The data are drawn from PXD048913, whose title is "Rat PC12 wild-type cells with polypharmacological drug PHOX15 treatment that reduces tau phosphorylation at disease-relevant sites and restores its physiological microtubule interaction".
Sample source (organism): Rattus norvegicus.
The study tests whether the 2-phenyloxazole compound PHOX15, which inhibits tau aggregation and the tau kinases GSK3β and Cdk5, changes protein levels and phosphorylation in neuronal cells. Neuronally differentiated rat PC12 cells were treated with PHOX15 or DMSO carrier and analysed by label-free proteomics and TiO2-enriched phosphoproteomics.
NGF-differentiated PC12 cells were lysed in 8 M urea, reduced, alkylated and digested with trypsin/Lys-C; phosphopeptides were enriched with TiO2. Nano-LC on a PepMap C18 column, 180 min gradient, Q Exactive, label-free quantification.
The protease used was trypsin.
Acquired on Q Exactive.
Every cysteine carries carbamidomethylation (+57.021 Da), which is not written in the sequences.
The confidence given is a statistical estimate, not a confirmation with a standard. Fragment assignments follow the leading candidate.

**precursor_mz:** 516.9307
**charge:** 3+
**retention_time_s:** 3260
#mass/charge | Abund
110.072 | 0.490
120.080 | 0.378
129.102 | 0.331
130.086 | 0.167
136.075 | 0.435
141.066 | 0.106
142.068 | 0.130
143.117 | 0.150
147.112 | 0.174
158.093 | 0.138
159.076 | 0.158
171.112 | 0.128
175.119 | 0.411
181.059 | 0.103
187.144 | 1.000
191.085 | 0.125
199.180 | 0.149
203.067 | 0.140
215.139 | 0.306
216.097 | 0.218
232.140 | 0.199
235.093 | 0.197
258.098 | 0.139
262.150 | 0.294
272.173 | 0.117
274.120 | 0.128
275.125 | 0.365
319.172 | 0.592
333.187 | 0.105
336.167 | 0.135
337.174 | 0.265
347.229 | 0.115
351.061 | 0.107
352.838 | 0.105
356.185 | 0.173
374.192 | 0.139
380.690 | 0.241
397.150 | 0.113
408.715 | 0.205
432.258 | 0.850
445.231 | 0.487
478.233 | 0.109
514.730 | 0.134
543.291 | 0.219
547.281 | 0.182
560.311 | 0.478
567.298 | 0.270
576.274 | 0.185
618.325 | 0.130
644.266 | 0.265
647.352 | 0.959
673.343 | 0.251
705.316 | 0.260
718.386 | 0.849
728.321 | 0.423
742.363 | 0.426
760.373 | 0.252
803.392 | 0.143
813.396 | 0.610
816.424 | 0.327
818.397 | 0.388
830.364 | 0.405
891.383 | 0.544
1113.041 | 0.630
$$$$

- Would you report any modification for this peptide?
  None to report.

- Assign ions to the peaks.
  {"y1 +R": 175.119, "y2 +G": 232.140, "y3 +S": 319.172, "y4 +L": 432.258, "y5 +Q": 560.311, "y6 +S": 647.352, "y7 +A": 718.386, "b2 +HH": 275.125, "b3 +V": 374.192, "b4 +A": 445.231, "b6 +LD": 673.343, "b6++": 337.174, "b7 +S": 760.373, "b7++": 380.690, "y1-NH3": 158.093, "y5-NH3": 543.291, "b3-H2O": 356.185, "b7-H2O": 742.363, "b8-H2O": 813.396, "internal SA-H2O": 141.066, "internal VA-CO": 143.117, "internal SA": 159.076, "internal VA": 171.112, "internal DS": 203.067, "internal SQ": 216.097, "H immonium": 110.072}

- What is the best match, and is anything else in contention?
  HHVALDSAASQLSGR
Posterior probability: 0.90

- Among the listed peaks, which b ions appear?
  b2, b3, b4, b6 and b7.

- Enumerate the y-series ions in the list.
  y1, y2, y3, y4, y5, y6 and y7.

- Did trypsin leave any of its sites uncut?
  None were missed.

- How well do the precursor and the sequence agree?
  Theory gives m/z 516.9341; the error is then -6.6 ppm.